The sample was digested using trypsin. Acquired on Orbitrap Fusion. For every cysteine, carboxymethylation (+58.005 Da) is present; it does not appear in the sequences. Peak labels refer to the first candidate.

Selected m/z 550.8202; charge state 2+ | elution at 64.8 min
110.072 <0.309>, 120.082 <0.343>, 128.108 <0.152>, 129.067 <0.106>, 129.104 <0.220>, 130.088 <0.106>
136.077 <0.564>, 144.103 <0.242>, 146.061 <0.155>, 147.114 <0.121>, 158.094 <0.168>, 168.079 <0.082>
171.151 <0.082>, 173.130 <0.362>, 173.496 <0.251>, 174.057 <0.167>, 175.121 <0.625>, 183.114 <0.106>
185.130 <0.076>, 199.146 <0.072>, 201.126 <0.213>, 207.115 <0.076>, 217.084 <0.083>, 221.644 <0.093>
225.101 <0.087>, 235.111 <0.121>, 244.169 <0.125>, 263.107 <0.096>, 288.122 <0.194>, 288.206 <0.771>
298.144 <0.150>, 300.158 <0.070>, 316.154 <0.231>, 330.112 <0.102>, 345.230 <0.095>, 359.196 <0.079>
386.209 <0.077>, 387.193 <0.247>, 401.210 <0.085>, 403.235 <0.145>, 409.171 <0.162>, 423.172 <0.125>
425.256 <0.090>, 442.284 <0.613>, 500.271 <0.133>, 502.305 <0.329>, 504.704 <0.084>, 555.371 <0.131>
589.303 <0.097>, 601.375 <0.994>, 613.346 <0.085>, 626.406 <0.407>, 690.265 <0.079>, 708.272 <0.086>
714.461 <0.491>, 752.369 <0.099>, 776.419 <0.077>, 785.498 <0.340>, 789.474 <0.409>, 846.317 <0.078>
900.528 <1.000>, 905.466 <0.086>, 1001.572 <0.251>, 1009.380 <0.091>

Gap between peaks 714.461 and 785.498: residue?
The gap comes to 71.037. The residue that fits is alanine (A), residue mass 71.037.

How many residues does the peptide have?
Number of residues: 10.

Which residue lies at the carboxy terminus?
Arginine, i.e. R.

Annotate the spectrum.
y1-NH3 158.09
int VV-CO 171.15
a2 173.13
y1 175.12
b2-H2O 183.11
int AI 185.13
int VV 199.15
b2 201.13
int TD 217.08
int TDA 288.12
b3-H2O 298.14
int DAI 300.16
b3 316.15
a4 359.20
y3-NH3 386.21
b4 387.19
int TDAI 401.21
y3 403.24
y4 502.31
y5 601.38
y6 714.46
y7 785.50
y8 900.53
y9 1001.57

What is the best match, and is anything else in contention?
VTDAIVVLDR
Reliability: almost certain, 98%
Other possibilities: -

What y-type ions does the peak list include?
y1, y3, y4, y5, y6, y7, y8 and y9.

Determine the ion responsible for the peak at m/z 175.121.
You are looking at y1 at m/z 175.121, which corresponds to the last residue (R), charge 1+.